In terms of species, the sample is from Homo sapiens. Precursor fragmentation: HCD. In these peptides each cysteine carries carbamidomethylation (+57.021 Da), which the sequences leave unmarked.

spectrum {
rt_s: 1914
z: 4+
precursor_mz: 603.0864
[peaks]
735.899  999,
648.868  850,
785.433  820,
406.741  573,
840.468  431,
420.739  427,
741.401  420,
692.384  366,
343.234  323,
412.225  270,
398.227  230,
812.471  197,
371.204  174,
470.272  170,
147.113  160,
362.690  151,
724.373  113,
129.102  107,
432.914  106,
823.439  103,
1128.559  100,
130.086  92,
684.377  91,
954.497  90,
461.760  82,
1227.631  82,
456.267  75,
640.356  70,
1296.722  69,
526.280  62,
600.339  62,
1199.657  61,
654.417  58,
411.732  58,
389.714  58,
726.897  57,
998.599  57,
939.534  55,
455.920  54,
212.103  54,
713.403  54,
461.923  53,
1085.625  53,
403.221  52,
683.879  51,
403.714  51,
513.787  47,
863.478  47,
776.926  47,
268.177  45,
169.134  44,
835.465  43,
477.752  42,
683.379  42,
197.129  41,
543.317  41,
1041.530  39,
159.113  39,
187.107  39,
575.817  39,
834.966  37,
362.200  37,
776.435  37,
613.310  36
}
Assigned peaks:
ion	m/z
y1 +K	147.11
y3 +PV	343.23
y6 +PTL	654.42
y9 +TSR	998.60
y10 +S	1085.63
y10^2+	543.32
y11^2+ +N	600.34
y12 +P	1296.72
y12^2+	648.87
y12^3+	432.91
y13^2+ +S	692.38
y13^3+	461.92
y14^2+ +S	735.90
y15^2+ +V	785.43
y16^2+ +V	834.97
y17^2+ +G	863.48
b6	684.38
b7 +G	741.40
b7^2+	371.20
b8 +V	840.47
b8^2+	420.74
b9 +V	939.53
b9^2+	470.27
b10^2+ +S	513.79
y1-H2O	129.10
y1-NH3	130.09
y12-NH3^2+	640.36
y13-H2O^2+	683.38
y14-H2O^2+	726.90
y15-H2O^2+	776.44
y15-NH3^2+	776.93
b2-NH3	268.18
b7-NH3	724.37
b7-H2O^2+	362.20
b7-NH3^2+	362.69
b8-NH3	823.44
b8-H2O^2+	411.73
b8-NH3^2+	412.23
b9-NH3^2+	461.76
a7	713.40
a8	812.47
int(VS-CO)	159.11
int(PV-CO)	169.13
int(VS)	187.11
int(PV)	197.13
int(PN)	212.10
y13-H2O^2+ isotope	683.88
y16^2+ isotope	835.47
Interpretation: KRPTSNGVVSSPNSTSRPTLPVK - very strong
Elemental formula: C102H177N33O34; Error: +1.2 ppm; Protein: SUZ RNA-binding domain-containing (SZRD1, Q7Z422); Location: 64-86; Taxon: Homo sapiens